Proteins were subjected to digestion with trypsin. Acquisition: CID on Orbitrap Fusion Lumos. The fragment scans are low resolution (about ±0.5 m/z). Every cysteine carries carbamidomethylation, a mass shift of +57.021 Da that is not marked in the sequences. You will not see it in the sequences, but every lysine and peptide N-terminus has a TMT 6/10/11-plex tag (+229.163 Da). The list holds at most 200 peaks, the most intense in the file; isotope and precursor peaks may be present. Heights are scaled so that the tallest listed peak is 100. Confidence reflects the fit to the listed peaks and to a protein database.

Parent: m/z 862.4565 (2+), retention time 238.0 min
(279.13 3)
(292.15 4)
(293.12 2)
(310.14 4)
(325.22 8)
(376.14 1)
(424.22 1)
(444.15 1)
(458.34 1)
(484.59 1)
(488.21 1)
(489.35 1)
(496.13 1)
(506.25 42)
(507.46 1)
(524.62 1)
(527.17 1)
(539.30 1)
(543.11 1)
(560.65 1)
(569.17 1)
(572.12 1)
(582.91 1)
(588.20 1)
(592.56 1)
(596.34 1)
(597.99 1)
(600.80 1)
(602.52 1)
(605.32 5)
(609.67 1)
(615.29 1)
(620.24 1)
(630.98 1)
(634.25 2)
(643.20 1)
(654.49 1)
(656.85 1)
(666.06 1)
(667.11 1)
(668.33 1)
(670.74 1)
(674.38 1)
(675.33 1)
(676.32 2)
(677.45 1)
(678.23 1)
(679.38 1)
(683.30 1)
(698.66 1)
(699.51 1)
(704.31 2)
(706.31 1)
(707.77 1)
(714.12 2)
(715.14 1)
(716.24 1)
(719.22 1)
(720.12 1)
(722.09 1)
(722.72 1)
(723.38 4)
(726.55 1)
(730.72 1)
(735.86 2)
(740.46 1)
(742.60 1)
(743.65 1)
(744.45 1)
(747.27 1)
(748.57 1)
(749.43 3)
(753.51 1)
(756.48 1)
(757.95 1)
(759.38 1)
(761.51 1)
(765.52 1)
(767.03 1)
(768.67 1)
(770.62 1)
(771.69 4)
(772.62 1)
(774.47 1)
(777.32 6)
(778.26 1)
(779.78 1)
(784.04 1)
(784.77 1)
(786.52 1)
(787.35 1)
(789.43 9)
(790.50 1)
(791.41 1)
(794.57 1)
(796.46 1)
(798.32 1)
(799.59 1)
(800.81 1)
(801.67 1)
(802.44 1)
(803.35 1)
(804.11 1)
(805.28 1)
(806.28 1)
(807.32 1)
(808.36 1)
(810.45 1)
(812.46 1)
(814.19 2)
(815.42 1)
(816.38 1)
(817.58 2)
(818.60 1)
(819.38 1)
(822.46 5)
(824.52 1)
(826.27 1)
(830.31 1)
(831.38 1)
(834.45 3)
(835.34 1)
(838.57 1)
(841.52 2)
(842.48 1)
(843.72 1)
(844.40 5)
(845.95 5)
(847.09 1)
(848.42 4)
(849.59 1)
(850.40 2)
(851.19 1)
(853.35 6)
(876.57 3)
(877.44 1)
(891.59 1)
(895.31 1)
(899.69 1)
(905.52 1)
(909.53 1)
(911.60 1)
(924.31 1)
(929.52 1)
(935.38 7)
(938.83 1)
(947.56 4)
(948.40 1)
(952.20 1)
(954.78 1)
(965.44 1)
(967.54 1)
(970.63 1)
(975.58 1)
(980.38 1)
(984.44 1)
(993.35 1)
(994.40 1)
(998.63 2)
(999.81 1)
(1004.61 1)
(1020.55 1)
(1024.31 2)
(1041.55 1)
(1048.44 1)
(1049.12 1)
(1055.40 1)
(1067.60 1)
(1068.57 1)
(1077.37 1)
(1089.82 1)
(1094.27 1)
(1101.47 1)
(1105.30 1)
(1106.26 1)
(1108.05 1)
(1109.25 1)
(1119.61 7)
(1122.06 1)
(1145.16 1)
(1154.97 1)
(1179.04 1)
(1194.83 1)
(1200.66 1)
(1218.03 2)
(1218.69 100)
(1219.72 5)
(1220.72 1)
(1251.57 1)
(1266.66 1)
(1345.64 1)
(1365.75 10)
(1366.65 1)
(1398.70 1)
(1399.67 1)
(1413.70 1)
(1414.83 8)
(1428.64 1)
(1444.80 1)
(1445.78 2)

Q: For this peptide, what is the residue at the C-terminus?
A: Tyrosine, written Y.

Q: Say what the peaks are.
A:
292.15 y2-H2O+
310.14 y2+
506.25 y4+
777.32 y7+
778.26 y7+ isotope
789.43 b5+
790.50 b5+ isotope
876.57 b6+
877.44 b6+ isotope
935.38 y9+
947.56 b7+
948.40 b7+ isotope
1218.69 b10+
1219.72 b10+ isotope
1414.83 b12+

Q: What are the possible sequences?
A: FDIALSAGDVPVQY, probability 0.99

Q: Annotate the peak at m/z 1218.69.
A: m/z 1218.69 = b10+; the first 10 residues (FDIALSAGDV), charge 1+.